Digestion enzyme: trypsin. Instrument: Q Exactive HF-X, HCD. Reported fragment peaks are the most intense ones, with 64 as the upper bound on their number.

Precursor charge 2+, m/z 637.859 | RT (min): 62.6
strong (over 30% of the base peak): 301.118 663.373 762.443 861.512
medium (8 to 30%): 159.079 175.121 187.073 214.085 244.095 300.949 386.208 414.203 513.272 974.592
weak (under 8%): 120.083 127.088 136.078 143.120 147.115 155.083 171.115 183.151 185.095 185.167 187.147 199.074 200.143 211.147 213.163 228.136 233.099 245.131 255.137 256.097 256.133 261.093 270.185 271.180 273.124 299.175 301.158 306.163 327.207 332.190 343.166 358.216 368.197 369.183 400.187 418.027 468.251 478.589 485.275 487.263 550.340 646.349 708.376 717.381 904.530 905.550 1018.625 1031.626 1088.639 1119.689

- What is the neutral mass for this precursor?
  1273.703 Da, the result of (m/z minus 1.00728) times 2.

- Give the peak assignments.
  120.083 [Imm-F]; 143.120 [internal GI-CO]; 159.079 [a2]; 171.115 [internal GI]; 175.121 [y1]; 185.167 [internal IV-CO]; 187.073 [b2]; 213.163 [internal IV]; 228.136 [internal GGI]; 244.095 [b3]; 245.131 [internal PF]; 270.185 [internal GIV]; 273.124 [a4]; 299.175 [internal AGGI]; 301.118 [b4]; 306.163 [y2]; 327.207 [internal GGIV]; 358.216 [internal PFL]; 386.208 [a5]; 414.203 [b5]; 485.275 [a6]; 513.272 [b6]; 646.349 [y5-NH3]; 663.373 [y5]; 762.443 [y6]; 861.512 [y7]; 974.592 [y8]; 1031.626 [y9]; 1088.639 [y10]

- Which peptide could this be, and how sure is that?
  DAGGIVVPFLMR - very high, 99%

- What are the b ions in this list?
  b2, b3, b4, b5 and b6.

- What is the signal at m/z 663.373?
  Identity of m/z 663.373: y5 - the last 5 residues (PFLMR), charge 1+.